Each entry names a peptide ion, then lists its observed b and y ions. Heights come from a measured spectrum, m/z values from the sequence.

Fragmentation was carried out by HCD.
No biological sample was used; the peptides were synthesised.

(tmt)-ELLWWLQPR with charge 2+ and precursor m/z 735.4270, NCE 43
    175.119 20 [y1]
    272.172 54 [y2]
    359.213 83 [b1]
    400.230 10 [y3]
    472.297 67 [b2]
    513.314 13 [y4]
    585.381 100 [b3]
    699.394 18 [y5]
    771.460 67 [b4]
    885.473 17 [y6]
    957.540 19 [b5]
    998.557 10 [y7]
    1070.624 6 [b6]
    1111.641 14 [y8]
    1295.735 2 [b8]

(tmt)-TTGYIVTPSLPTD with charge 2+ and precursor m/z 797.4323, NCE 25
    235.092 6 [y2]
    332.145 100 [y3]
    445.229 4 [y4]
    629.314 20 [y6]
    652.350 3 [b4]
    730.362 6 [y7]
    765.434 11 [b5]
    864.503 22 [b6]
    965.551 42 [b7]
    1149.635 6 [b9]
    1262.719 36 [b10]

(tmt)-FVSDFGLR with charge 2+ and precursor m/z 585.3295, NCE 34
    175.119 22 [y1]
    288.203 1 [y2]
    345.224 1 [y3]
    377.239 13 [b1]
    476.307 7 [b2]
    492.293 100 [y4]
    563.339 4 [b3]
    678.366 73 [b4]
    694.352 4 [y6]
    793.420 8 [y7]
    825.434 4 [b5]
    882.456 17 [b6]
    995.540 6 [b7]

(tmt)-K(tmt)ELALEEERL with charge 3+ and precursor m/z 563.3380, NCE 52
    132.102 6 [y1]
    288.203 26 [y2]
    294.218 14 [b1^2]
    358.739 100 [b2^2]
    415.281 68 [b3^2]
    417.246 26 [y3]
    450.800 77 [b4^2]
    507.342 21 [b5^2]
    546.288 11 [y4]
    571.863 12 [b6^2]
    587.428 5 [b1]
    636.384 2 [b7^2]
    675.331 11 [y5]
    716.471 9 [b2]
    788.415 4 [y6]
    829.555 8 [b3]
    859.452 11 [y7]
    900.592 5 [b4]
    972.536 4 [y8]
    1013.676 2 [b5]
    1101.579 2 [y9]

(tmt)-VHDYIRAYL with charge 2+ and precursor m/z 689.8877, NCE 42
    132.102 4 [y1]
    295.165 9 [y2]
    329.239 52 [b1]
    372.698 32 [b4^2]
    429.240 3 [b5^2]
    466.298 17 [b2]
    507.290 16 [b6^2]
    522.303 19 [y4]
    525.772 4 [y8^2]
    581.324 100 [b3]
    624.340 3 [b8^2]
    635.388 6 [y5]
    744.388 32 [b4]
    798.451 50 [y6]
    857.472 12 [b5]
    913.478 16 [y7]
    1050.537 17 [y8]

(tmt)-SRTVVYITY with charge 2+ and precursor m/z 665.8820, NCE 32
    182.081 21 [y1]
    283.129 45 [y2]
    337.213 2 [b4^2]
    386.748 20 [b5^2]
    396.213 2 [y3]
    468.279 100 [b6^2]
    524.821 76 [b7^2]
    574.351 3 [b3]
    575.345 63 [b8^2]
    673.419 6 [b4]
    772.488 22 [b5]
    935.551 80 [b6]
    1048.635 42 [b7]
    1149.683 8 [b8]

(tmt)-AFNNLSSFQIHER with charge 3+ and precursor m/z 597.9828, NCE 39
    175.119 19 [y1]
    221.114 5 [y3^2]
    277.656 2 [y4^2]
    301.207 27 [b1]
    304.162 9 [y2]
    415.219 2 [y6^2]
    441.220 23 [y3]
    448.276 28 [b2]
    458.735 1 [y7^2]
    554.305 23 [y4]
    562.319 63 [b3]
    676.362 100 [b4]
    682.363 20 [y5]
    789.446 9 [b5]
    829.432 14 [y6]
    876.478 4 [b6]
    916.464 26 [y7]
    963.510 3 [b7]
    1003.496 38 [y8]
    1110.578 1 [b8]
    1116.580 2 [y9]
    1238.637 1 [b9]

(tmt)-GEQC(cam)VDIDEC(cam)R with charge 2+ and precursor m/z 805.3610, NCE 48
    175.119 69 [y1]
    287.192 32 [b1]
    335.150 100 [y2]
    416.234 56 [b2]
    464.192 74 [y3]
    544.293 45 [b3]
    579.219 7 [y4]
    692.303 31 [y5]
    704.323 32 [b4]
    803.392 4 [b5]
    807.330 3 [y6]
    906.399 2 [y7]
    918.419 27 [b6]
    1146.530 2 [b8]

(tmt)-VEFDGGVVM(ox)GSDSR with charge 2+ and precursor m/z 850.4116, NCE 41
    175.119 30 [y1]
    262.151 100 [y2]
    329.239 22 [b1]
    377.178 3 [y3]
    458.281 26 [b2]
    464.210 3 [y4]
    521.231 8 [y5]
    605.350 6 [b3]
    686.296 1 [y13^2]
    720.377 24 [b4]
    777.398 5 [b5]
    834.419 22 [b6]
    933.488 14 [b7]
    1032.556 3 [b8]

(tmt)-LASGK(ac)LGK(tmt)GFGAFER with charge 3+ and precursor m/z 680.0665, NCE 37
    175.119 100 [y1]
    304.162 9 [y2]
    343.254 67 [b1]
    364.729 6 [b5^2]
    414.291 35 [b2]
    501.323 17 [b3]
    558.345 12 [b4]
    579.289 15 [y5]
    599.333 21 [y9^2]
    628.411 28 [b8^2]
    655.875 8 [y10^2]
    656.921 24 [b9^2]
    728.450 39 [b5]
    730.456 16 [b10^2]
    758.966 29 [b11^2]
    769.438 12 [y12^2]
    783.378 21 [y7]
    794.485 30 [b12^2]
    812.954 21 [y13^2]
    841.534 14 [b6]
    848.473 56 [y14^2]
    868.019 13 [b13^2]
    898.556 6 [b7]
    932.540 40 [b14^2]
    1197.658 12 [y9]

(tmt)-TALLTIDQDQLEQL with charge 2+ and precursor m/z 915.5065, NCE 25
    132.102 5 [y1]
    260.160 60 [y2]
    331.218 6 [b1]
    389.203 25 [y3]
    402.255 9 [b2]
    502.287 8 [y4]
    515.339 26 [b3]
    628.423 60 [b4]
    729.471 53 [b5]
    842.555 100 [b6]
    957.582 41 [b7]
    1085.640 28 [b8]
    1200.667 39 [b9]
    1328.726 55 [b10]
    1441.810 46 [b11]
    1570.853 52 [b12]

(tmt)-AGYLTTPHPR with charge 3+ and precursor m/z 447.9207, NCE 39
    175.119 22 [y1]
    205.119 10 [y3^2]
    253.645 11 [y4^2]
    272.172 50 [y2]
    301.207 11 [b1]
    358.229 47 [b2]
    409.231 18 [y3]
    506.283 63 [y4]
    521.292 100 [b3]
    634.376 26 [b4]
    708.379 10 [y6]
    735.424 8 [b5]

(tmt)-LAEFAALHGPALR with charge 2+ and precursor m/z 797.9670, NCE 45
    175.119 100 [y1]
    288.203 9 [y2]
    343.254 93 [b1]
    414.291 55 [b2]
    456.293 20 [y4]
    513.314 38 [y5]
    543.334 82 [b3]
    570.324 5 [b9^2]
    650.373 21 [y6]
    690.402 64 [b4]
    761.440 90 [b5]
    763.457 7 [y7]
    832.477 85 [b6]
    834.494 9 [y8]
    905.532 9 [y9]
    945.561 21 [b7]
    1052.600 9 [y10]
    1181.643 6 [y11]
    1252.680 7 [y12]